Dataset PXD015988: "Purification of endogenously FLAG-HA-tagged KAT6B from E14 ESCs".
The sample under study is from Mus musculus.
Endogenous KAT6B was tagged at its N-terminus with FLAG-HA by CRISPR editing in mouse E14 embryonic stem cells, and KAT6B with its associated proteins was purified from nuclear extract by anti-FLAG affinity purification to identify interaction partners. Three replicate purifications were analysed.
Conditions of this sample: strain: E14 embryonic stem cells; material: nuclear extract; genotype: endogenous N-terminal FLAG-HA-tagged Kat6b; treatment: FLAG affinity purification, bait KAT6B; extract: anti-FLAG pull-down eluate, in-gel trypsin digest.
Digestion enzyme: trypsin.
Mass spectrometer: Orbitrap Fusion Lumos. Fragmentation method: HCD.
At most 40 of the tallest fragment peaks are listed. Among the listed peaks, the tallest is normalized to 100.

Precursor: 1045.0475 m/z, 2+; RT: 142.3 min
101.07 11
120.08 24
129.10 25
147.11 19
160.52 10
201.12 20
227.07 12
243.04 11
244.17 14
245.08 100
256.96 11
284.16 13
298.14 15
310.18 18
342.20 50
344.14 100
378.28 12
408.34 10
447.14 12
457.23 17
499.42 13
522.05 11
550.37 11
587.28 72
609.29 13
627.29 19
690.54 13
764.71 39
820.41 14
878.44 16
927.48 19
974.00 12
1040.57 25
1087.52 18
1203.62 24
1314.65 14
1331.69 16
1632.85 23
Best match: EDVISTLQYLNLINYYK - 99%
Molecular formula: C97H149N21O30; Monoisotopic mass: 2088.0779 Da; Precursor error: +1.2 ppm; Matched intensity: 61%; Backbone bonds with an ion: 10 of 16; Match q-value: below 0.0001; From protein: Histone acetyltransferase KAT5 (Kat5, Q8CHK4); Species: Mus musculus; Observed mass: 2088.080 Da; Order not fixed by the main ion series: E1-D2, S5-L7, N11-I13, N14-Y15
Fragment annotation:
101.07  imm Q
129.10  y_1-H2O
147.11  y_1
201.12  internal IS
227.07  b_2-H2O
245.08  b_2
310.18  y_2
344.14  b_3
457.23  b_4
587.28  y_4
627.29  b_6-H2O
927.48  y_7
1040.57  y_8
1203.62  y_9
1314.65  y_10-NH3
1331.69  y_10
1632.85  y_13